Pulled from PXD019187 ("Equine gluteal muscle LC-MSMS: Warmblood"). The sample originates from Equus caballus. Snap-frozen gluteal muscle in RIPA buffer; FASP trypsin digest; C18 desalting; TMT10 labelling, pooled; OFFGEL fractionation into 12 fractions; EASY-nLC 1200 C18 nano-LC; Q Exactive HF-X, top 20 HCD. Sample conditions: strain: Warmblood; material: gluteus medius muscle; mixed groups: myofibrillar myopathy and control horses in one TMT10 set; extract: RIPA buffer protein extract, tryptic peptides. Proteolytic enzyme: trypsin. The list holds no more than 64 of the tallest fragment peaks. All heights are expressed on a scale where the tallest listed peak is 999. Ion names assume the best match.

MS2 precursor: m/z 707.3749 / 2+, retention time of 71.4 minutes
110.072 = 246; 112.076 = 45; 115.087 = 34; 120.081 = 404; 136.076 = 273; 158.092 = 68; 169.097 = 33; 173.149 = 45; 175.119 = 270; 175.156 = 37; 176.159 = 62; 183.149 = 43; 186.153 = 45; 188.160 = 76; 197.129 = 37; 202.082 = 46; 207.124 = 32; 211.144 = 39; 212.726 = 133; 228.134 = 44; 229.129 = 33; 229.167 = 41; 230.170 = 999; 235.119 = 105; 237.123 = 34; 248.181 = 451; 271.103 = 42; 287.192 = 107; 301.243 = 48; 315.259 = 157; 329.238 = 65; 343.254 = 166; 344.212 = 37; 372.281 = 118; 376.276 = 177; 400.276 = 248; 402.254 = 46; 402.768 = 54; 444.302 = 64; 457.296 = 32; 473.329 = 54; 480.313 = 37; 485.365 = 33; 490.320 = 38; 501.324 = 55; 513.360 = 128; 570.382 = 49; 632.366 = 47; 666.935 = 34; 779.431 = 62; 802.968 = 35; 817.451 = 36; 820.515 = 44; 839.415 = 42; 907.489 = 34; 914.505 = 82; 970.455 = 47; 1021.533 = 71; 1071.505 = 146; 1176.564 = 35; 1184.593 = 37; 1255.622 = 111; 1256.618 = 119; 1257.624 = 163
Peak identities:
y1 +R	175.12
y8	839.42
y9 +M	970.46
y10 +T	1071.51
b1 +(tmt)-I	343.25
b2 +T	444.30
b4 +MG	632.37
b5 +F	779.43
b7 +AG	907.49
b8 +N	1021.53
y1-NH3	158.09
y2-NH3	229.13
a1	315.26
imm(F)	120.08
tag ion	230.17
Shortlist: {"(tmt)-ITMGFAGNFAR": "secure, 99%"}
Modifications: a TMT 6/10/11-plex tag on the N-terminus
Molecular formula: C61[13C]4H101N16[15N]O16S
Bonds covered: 8 of 10
Source protein: Carboxylic ester hydrolase (LOC100050685, A0A9L0SFT5)
Observed mass: 1412.735 Da
Residues whose order the peaks leave open: A6-G7, F9-A10